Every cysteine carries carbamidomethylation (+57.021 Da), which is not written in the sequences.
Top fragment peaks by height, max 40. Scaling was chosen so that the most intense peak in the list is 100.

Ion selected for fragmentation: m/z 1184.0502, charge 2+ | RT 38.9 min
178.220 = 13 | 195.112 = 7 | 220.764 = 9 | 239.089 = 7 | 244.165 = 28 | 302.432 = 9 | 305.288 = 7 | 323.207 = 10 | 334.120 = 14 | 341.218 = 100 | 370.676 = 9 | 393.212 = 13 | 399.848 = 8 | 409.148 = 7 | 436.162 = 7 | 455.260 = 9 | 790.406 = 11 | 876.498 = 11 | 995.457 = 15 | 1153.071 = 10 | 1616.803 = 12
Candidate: M[Oxidation]WSTETGHIQNYISFTNPPK
Conf.: 0.90
Runners-up: none close
Modifications: oxidation on M1; Calculated mass: 2366.1001 Da; Mass error: -6.0 ppm; Backbone bonds with an ion: 5 of 19; From protein: DUF2723 domain-containing protein (Fjoh_1626, A5FJG8); Protein positions: 404-423; Measured neutral mass: 2366.086 Da; Order taken from the database: M1-W2, S3-I13, S14-T16, P19-K20
Annotation: 195.112 (internal-PP); 244.165 (y2); 323.207 (y3-H2O); 334.120 (b2); 341.218 (y3); 455.260 (y4); 790.406 (y7); 995.457 (b9-CH4SO)

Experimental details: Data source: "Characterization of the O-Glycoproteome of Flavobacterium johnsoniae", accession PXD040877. Origin (species): Flavobacterium johnsoniae UW101. Sample conditions: strain: UW101; extract: SDS-PAGE gel bands, trypsin digest. enzyme=trypsin. The mass spectrometer was Orbitrap Fusion Lumos.